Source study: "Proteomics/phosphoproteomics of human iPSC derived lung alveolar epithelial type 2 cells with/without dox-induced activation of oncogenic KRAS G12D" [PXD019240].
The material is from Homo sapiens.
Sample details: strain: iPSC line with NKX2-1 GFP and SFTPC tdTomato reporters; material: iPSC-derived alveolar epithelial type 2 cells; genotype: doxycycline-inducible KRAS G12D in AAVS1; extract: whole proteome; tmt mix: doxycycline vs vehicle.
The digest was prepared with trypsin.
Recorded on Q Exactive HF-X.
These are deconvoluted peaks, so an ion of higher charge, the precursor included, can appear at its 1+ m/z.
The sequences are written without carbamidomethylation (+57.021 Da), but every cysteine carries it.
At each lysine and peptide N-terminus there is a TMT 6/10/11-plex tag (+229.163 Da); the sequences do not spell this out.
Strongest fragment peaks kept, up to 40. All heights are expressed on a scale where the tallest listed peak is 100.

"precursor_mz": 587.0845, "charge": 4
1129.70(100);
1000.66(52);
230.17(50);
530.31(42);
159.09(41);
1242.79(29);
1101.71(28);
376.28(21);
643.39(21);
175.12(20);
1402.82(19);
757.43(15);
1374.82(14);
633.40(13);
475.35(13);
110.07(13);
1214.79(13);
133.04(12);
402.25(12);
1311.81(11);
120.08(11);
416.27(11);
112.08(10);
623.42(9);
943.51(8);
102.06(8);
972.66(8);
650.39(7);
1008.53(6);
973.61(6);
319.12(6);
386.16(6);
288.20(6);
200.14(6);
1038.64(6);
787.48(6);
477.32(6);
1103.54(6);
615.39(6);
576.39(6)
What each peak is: 1129.70 -> b6, 1000.66 -> b5, 230.17 -> cleaved tag, 530.31 -> b3, 159.09 -> imm. W, 1242.79 -> b7, 1101.71 -> a6, 175.12 -> y1, 1402.82 -> b8, 757.43 -> y6, 1374.82 -> a8, 1214.79 -> a7, 133.04 -> imm. C(cam), 402.25 -> y3, 416.27 -> b2, 943.51 -> y7, 102.06 -> imm. E, 972.66 -> a5, 288.20 -> y2, 1103.54 -> y8
Matches:
1. SVNIKEICWNLQNIR 0.99
Elemental formula: C98[13C]8H175N27[15N]2O28S
Calculated mass: 2344.3091 Da
Precursor error: -0.1 ppm
Bond coverage: 10 of 14
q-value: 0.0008
Source protein: Serrate RNA effector molecule homolog (SRRT, Q9BXP5)
Location: 472-486
Measured neutral mass: 2344.309 Da
Stretches of unproven order: S1-V2, I4-K5, N10-Q12